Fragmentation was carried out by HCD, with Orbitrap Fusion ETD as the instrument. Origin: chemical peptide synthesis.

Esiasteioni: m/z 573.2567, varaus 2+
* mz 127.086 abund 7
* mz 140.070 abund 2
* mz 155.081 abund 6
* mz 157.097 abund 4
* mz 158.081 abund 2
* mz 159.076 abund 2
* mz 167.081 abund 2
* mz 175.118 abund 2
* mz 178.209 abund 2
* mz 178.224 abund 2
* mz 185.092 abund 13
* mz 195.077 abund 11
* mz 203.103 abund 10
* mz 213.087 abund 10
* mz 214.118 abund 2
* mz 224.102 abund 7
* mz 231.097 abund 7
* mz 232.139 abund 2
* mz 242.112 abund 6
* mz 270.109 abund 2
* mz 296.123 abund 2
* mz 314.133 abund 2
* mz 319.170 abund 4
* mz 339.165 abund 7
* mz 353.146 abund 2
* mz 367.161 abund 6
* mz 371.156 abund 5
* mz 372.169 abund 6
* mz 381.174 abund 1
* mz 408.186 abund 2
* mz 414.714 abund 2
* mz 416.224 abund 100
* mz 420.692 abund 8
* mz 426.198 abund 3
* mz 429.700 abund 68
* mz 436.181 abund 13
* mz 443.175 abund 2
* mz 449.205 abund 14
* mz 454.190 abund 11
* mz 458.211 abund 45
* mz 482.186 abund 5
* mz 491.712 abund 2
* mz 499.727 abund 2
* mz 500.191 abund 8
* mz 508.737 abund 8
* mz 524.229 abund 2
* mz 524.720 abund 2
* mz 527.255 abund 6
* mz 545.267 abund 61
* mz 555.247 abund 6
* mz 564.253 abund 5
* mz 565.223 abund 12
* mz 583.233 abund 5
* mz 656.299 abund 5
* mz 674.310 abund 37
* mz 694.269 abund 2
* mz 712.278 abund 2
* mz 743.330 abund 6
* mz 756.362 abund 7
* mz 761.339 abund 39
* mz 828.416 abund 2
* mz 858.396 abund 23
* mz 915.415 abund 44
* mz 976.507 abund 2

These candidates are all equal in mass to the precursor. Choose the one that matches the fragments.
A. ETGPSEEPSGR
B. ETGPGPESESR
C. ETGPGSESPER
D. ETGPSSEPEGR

Best fit: A

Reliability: 0.99
Peaks accounted for: internal-GP-CO = 127.086, internal-GP = 155.081, internal-PS-CO = 157.097, internal-TG = 159.076, internal-PS-H2O = 167.081, y(1) = 175.118, internal-PS = 185.092, a(2) = 203.103, b(2)-H2O = 213.087, internal-GPS-H2O = 224.102, b(2) = 231.097, y(2) = 232.139, internal-GPS = 242.112, b(3)-H2O = 270.109, internal-PSE-H2O = 296.123, internal-PSE = 314.133, y(3) = 319.170, b(4)-H2O = 367.161, internal-GPSE = 371.156, y(7)-H2O++ = 372.169, y(7)++ = 381.174, y(4) = 416.224, y(8)-H2O++ = 420.692, y(8)++ = 429.700, internal-PSEE = 443.175, y(9)-H2O++ = 449.205, b(5)-H2O = 454.190, y(9)++ = 458.211, y(10)-H2O++ = 499.727, y(10)++ = 508.737, y(5)-H2O = 527.255, y(5) = 545.267, precursor-H2O++ = 564.253, b(6)-H2O = 583.233, y(6)-H2O = 656.299, y(6) = 674.310, b(7)-H2O = 712.278, y(7)-H2O = 743.330, y(7) = 761.339, y(8) = 858.396, y(9) = 915.415